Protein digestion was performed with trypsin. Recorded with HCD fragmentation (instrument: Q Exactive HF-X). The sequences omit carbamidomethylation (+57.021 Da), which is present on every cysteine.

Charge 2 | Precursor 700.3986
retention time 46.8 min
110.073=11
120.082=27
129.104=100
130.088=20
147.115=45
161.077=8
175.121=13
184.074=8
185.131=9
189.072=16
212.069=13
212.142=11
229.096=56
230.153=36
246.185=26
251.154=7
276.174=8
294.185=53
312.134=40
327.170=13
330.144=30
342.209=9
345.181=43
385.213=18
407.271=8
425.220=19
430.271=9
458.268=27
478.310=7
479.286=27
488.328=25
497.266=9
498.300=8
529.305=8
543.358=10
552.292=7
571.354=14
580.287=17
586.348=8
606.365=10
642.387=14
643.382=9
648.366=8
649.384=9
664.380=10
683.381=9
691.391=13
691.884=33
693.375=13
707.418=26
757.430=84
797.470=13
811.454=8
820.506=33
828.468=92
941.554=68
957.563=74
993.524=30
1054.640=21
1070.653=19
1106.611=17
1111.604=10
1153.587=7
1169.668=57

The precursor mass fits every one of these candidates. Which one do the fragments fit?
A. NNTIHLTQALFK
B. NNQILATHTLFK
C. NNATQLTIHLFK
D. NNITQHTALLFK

A fits best.

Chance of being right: 99%
Peak assignments:
ion	m/z
y1	147.12
y2	294.19
y3	407.27
y4	478.31
y5	606.37
y6	707.42
y7	820.51
y8	957.56
y8^2	479.29
y9	1070.65
y10^2	586.35
y11^2	643.38
b2	229.10
b3	330.14
b5	580.29
b6	693.38
b9	993.52
b9^2	497.27
b10	1106.61
y1-H2O	129.10
y1-NH3	130.09
y2-H2O	276.17
b2-NH3	212.07
b3-H2O	312.13
b4-H2O	425.22
a5	552.29
p-H2O^2	691.39
p-NH3^2	691.88
int. AL	185.13
int. IH	251.15
immonium H	110.07
immonium F	120.08
Looks chimeric with: TKDILAGPDILSR (2+), giving y1 175.12, b2 230.15, b3 345.18, b4 458.27, y4 488.33, b5 571.35, b6 642.39, y7 757.43, y8 828.47, y9 941.55, y10 1054.64, y11 1169.67